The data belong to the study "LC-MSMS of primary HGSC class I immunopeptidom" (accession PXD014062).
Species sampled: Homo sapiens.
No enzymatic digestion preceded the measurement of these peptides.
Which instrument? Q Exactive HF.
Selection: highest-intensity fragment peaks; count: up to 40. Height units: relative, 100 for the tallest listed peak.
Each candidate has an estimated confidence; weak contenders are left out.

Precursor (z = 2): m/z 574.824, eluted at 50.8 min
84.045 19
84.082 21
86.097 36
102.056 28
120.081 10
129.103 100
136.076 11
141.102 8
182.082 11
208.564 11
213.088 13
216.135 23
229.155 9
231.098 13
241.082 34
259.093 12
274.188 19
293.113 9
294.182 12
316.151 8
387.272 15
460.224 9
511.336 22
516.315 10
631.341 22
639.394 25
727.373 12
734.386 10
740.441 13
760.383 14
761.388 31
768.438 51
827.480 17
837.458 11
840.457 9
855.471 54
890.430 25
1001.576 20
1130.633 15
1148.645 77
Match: RQLIQESKF
Est. probability: 0.99
Mods: none | Monoisotopic mass: 1147.6350 Da | Intensity explained: 45% | Bonds covered: 4 of 8 | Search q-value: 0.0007 | Source protein: Protein Red (IK, Q13123) | Protein positions: 144-152 | Taxon: Homo sapiens
Fragment annotation: 84.045 (immonium E-H2O), 84.082 (immonium K-NH3), 86.097 (immonium L/I), 102.056 (immonium E), 120.081 (immonium F), 294.182 (y2), 511.336 (b4), 639.394 (b5), 740.441 (a6), 768.438 (b6), 827.480 (a7), 837.458 (b7-H2O), 855.471 (b7), 1148.645 (parent)